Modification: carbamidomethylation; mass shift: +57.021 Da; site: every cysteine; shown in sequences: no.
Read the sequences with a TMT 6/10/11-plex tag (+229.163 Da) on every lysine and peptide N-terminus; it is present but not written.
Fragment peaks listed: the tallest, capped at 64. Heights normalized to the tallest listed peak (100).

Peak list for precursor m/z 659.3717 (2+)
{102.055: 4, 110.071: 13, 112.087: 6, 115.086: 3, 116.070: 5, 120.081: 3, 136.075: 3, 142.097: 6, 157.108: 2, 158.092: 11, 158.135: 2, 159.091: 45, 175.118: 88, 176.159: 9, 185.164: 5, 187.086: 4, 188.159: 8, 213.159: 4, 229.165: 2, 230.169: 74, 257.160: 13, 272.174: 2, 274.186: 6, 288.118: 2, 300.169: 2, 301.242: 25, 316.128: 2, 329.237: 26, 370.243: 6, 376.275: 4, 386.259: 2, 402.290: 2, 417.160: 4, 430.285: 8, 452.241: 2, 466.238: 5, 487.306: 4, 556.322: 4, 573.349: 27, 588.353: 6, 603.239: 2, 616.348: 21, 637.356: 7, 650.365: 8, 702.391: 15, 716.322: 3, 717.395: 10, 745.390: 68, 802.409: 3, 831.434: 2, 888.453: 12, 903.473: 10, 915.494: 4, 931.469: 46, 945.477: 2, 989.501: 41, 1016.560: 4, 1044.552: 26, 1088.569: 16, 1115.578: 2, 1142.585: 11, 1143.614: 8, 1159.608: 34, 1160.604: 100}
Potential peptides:
* VTGEEWLVR (confidence 99%)
Theoretical neutral mass: 1316.7291 Da
Precursor mass error: -0.2 ppm
Share of listed intensity explained: 72%
Backbone bonds with an ion: 8 of 8
Source protein: Major vault protein (NEMVEDRAFT_v1g238247, A7RH80)
Taxon: Nematostella vectensis
Observed mass: 1316.729 Da
Order not shown by the fragments: none
What each peak is: E immonium at 102.055 | R-NH3 immonium at 112.087 | y1-H2O at 157.108 | y1-NH3 at 158.092 | W immonium at 159.091 | y1 at 175.118 | internal LV-CO at 185.164 | internal LV at 213.159 | cleaved tag at 230.169 | y2-NH3 at 257.160 | internal WL-CO at 272.174 | y2 at 274.186 | internal TGE at 288.118 | internal WL at 300.169 | a1 at 301.242 | internal EW at 316.128 | b1 at 329.237 | y3-NH3 at 370.243 | a2 at 402.290 | internal TGEE at 417.160 | b2 at 430.285 | b3 at 487.306 | y4-NH3 at 556.322 | y4 at 573.349 | a4 at 588.353 | b4 at 616.348 | prec-H2O^2 at 650.365 | y5 at 702.391 | a5 at 717.395 | b5 at 745.390 | y6 at 831.434 | y7 at 888.453 | a6 at 903.473 | b6 at 931.469 | y8 at 989.501 | a7 at 1016.560 | b7 at 1044.552 | b8 at 1143.614

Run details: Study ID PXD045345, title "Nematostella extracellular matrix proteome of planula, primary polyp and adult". Material from Nematostella vectensis was analysed. Conditions of this sample: material: decellularized mesoglea (extracellular matrix). Digest: trypsin. Tandem mass spectra were obtained on Q Exactive.